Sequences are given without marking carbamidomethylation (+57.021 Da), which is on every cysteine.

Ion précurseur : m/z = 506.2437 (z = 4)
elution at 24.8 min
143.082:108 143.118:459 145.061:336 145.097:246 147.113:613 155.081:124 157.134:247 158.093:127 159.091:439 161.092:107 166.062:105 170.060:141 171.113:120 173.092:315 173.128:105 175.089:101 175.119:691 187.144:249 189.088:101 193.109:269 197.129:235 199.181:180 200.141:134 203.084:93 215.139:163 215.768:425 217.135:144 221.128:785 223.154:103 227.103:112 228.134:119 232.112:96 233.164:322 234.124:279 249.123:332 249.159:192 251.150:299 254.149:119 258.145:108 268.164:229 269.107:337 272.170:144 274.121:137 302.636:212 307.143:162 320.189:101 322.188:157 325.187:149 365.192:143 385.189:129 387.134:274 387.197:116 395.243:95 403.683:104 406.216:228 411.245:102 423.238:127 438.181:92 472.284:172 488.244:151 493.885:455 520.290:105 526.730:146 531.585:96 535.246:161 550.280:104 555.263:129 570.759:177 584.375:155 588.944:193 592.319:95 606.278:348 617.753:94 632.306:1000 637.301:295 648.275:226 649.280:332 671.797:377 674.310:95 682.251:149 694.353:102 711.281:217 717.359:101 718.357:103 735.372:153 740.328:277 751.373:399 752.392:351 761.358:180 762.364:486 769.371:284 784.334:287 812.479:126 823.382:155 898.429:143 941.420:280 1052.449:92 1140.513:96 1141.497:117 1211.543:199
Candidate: SGLTALHMAAQGDHPECVK - 99%
Modified residues: only the fixed ones; Elemental formula: C84H136N26O28S2; Theoretical neutral mass: 2020.9459 Da; Intensity explained: 31%; From protein: Ankyrin: unc (EmuJ_001107000, A0A068YJ55); Protein positions: 316-334; Species: Echinococcus multilocularis; Stretches of unproven order: S1-G2, A10-Q11, G12-D13, C17-V18
Labelled peaks: b2 = 145.06 | y1 = 147.11 | b3 = 258.15 | MAA internal = 274.12 | ALH internal = 322.19 | y6 2+ = 385.19 | PEC internal = 387.13 | y3 = 406.22 | TALH internal = 423.24 | y13 3+ = 493.89 | y9-NH3 2+ = 526.73 | y14 3+ = 531.59 | y4 = 535.25 | y15 3+ = 555.26 | y10 2+ = 570.76 | y16 3+ = 588.94 | y11 2+ = 606.28 | y5 = 632.31 | y12 2+ = 671.80 | y13 2+ = 740.33 | y6 = 769.37 | y15-H2O 2+ = 823.38 | y8 = 941.42 | y9-NH3 = 1052.45 | y10 = 1140.51 | y11 = 1211.54
Another precursor seems to contribute: TFICTPDR [z=2] - y1 = 175.12 | b2 = 249.12 | y3 = 387.20 | y4 = 488.24 | y5 = 648.28 | y6 = 761.36

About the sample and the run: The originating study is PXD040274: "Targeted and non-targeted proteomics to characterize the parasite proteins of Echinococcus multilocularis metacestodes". Species of origin: Echinococcus multilocularis. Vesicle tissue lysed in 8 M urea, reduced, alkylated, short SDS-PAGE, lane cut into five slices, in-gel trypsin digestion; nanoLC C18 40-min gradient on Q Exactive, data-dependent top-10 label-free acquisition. Experimental condition: material: metacestode vesicle tissue; method: nanoLC C18, Q Exactive, data-dependent label-free. The peptides come from proteins digested with trypsin. For these spectra the fragmentation method was HCD.